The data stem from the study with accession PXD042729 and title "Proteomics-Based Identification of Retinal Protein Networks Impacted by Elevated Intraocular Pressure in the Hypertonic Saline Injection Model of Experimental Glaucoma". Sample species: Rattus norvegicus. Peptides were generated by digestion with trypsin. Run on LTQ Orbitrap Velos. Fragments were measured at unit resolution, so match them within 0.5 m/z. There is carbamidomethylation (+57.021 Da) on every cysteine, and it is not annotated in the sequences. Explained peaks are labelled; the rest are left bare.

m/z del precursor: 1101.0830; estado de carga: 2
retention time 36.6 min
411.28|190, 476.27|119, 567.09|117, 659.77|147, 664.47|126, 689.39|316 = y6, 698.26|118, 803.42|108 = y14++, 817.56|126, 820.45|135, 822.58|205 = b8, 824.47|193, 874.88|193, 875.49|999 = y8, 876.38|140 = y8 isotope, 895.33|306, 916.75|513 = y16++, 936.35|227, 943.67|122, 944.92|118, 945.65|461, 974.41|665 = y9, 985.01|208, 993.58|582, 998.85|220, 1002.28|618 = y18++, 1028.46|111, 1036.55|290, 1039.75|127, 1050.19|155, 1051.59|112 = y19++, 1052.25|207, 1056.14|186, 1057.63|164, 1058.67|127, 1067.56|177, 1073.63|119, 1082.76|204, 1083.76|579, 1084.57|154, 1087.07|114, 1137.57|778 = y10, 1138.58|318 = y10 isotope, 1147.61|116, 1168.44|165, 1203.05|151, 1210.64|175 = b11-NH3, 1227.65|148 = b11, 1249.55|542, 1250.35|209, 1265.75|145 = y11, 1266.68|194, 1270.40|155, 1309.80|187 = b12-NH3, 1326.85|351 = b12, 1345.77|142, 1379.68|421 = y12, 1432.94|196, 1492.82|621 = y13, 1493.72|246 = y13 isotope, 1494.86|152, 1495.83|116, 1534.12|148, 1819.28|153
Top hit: VVNGPEILNKYVGESEANIR (prob. 0.99)
Modified residues: none
Protein: Vesicle-fusing ATPase (Nsf, Q9QUL6)
Residues: 284-303
Species: Rattus norvegicus